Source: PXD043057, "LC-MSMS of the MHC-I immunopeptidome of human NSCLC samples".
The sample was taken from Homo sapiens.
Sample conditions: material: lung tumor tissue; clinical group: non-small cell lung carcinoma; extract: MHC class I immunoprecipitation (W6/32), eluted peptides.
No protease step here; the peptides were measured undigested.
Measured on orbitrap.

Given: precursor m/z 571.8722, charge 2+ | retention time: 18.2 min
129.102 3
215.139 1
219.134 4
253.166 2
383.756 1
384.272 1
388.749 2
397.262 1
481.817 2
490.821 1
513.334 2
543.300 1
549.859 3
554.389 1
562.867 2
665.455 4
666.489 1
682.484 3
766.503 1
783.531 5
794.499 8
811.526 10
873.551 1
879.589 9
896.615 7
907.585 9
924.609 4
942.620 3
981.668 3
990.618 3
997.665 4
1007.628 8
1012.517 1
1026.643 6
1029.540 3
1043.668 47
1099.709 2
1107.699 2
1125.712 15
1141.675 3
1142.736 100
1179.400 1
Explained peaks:
m/z 219.13: y2
m/z 873.55: y7
m/z 554.39: b4
m/z 682.48: b5
m/z 811.53: b6
m/z 924.61: b7
m/z 513.33: b8^2+
m/z 253.17: b2-NH3
m/z 665.46: b5-NH3
m/z 794.50: b6-NH3
m/z 397.26: b6-H2O^2+
m/z 907.59: b7-NH3
m/z 783.53: a6
m/z 896.62: a7
m/z 562.87: precursor-H2O^2+
m/z 1142.74: precursor
Match: LRRKKEITV
Confidence: very high
Mods: none
Formula: C50H95N17O13
Explained intensity: 56%
Taxon: Homo sapiens
Measured neutral mass: 1141.730 Da